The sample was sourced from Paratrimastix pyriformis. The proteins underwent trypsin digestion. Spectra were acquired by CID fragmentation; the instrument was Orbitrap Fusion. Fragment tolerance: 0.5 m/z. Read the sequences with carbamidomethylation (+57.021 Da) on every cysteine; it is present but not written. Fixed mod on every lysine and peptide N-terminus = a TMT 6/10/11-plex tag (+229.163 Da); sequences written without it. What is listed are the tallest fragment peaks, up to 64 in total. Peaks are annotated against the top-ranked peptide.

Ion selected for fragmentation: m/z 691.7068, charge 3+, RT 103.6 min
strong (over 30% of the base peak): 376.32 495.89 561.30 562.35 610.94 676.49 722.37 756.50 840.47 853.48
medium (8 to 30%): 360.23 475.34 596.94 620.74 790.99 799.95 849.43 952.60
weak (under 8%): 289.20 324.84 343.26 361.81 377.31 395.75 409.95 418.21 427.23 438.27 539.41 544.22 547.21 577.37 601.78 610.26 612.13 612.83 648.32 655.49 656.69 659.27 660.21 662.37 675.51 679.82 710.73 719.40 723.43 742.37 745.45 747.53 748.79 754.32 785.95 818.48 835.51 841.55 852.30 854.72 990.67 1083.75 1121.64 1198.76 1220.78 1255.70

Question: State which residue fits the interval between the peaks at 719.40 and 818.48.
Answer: The residue matching the gap of 99.08 is valine (V), residue mass 99.07.

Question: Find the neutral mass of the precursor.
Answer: Mass (neutral) 2072.099 Da, computed as (m/z − 1.00728) × 3.

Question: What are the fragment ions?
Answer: 343.26 b1 | 360.23 b5(2+) | 376.32 y1 | 377.31 y1 isotope | 438.27 b7(2+) | 475.34 y2 | 495.89 b8(2+) | 561.30 b9(2+) | 577.37 b3 | 610.94 b10(2+) | 648.32 b4 | 676.49 b11(2+) | 719.40 b5 | 722.37 y4 | 723.43 y4 isotope | 756.50 b12(2+) | 790.99 b13-H2O(2+) | 799.95 b13(2+) | 818.48 b6 | 835.51 y5-H2O | 840.47 b14-H2O(2+) | 849.43 b14(2+) | 853.48 y5 | 952.60 y6 | 990.67 b8 | 1083.75 y7 | 1121.64 b9 | 1198.76 y8 | 1220.78 b10 | 1255.70 y9

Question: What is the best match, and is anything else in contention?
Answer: LPHAAVGDMVMCSVK
Confidence: 99%

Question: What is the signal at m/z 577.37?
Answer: The ion b3 accounts for m/z 577.37: the first 3 residues (LPH), charge 1+.

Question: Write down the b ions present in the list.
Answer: b1, b3, b4, b5, b6, b7, b8, b9, b10, b11, b12, b13 and b14.